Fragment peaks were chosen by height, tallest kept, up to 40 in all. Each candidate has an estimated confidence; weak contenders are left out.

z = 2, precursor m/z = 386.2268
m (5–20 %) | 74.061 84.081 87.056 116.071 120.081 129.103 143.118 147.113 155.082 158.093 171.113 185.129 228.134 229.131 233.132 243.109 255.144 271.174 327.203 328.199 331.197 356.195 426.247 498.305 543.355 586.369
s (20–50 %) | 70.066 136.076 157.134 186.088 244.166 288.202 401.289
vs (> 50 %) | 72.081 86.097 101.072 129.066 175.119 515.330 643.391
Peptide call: GAGANILR [good]
Modified residues: none
Elemental formula: C32H58N12O10
Theoretical neutral mass: 770.4399 Da
Precursor error: -1.1 ppm
Matched intensity: 63%
Cleavages seen: 6 of 7
Protein match: ADP/ATP translocase (SMACR_08176, A0A8S8ZKH8)
Residues: 278-285
Protein's organism: Sordaria macrospora
Precursor neutral mass: 770.439 Da
Order not fixed by the main ion series: G1-A2
Fragment assignments: 175.119: y1 | 288.202: y2 | 401.289: y3 | 515.330: y4 | 586.369: y5 | 643.391: y6 | 129.066: b2 | 186.088: b3 | 271.174: y2-NH3 | 498.305: y4-NH3 | 101.072: a2 | 158.093: a3 | 228.134: int. NI | 243.109: int. GAN | 356.195: int. GANI | 86.097: immonium L/I | 87.056: immonium N

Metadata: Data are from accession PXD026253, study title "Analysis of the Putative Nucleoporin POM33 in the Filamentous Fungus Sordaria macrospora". Source species: Sordaria macrospora. Sample details: material: mycelium; medium: biomalt maize medium (BMM), liquid; time: 3 days growth; extract: anti-TagRFP-T pulldown, in-gel tryptic digest. Digestion: trypsin. Instrument for these spectra: Q Exactive HF. Fragment peaks have been charge-reduced to 1+ wherever their charge could be determined.